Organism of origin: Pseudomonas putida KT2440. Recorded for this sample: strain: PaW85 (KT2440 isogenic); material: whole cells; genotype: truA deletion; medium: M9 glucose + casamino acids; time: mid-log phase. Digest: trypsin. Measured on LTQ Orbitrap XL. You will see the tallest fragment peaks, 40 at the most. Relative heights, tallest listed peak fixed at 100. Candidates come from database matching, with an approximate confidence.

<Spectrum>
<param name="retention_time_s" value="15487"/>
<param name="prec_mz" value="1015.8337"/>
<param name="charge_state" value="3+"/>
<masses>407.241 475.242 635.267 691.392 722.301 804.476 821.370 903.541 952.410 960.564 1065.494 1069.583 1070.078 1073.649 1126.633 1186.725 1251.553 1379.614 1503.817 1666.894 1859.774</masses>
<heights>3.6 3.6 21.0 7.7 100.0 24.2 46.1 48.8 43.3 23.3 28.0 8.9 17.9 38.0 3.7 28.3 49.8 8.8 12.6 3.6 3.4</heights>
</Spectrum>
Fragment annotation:
475.242 → y3
635.267 → y4
722.301 → y5
821.370 → y6
952.410 → y7
1065.494 → y8
1251.553 → y10
1379.614 → y11
1859.774 → y15
407.241 → b4
691.392 → b7
804.476 → b8
903.541 → b9
960.564 → b10
1073.649 → b11
1186.725 → b12
1503.817 → b15
1666.894 → b16
Proposed sequence: HGIVLGNLVGLIDSDYQGELMVSC(cam)WNR
Confidence: high, 99%
Alternatives: none close
Modified residues: carbamidomethylation on C24
Elemental formula: C133H209N37O41S2
Calculated mass: 3044.4848 Da
Source protein: Deoxyuridine 5'-triphosphate nucleotidohydrolase (dut, Q88C95)
Position in protein: 77-103
Organism: Pseudomonas putida
Order not shown by the fragments: H1-V4, L5-N7, D13-D15, G18-E19, W25-R27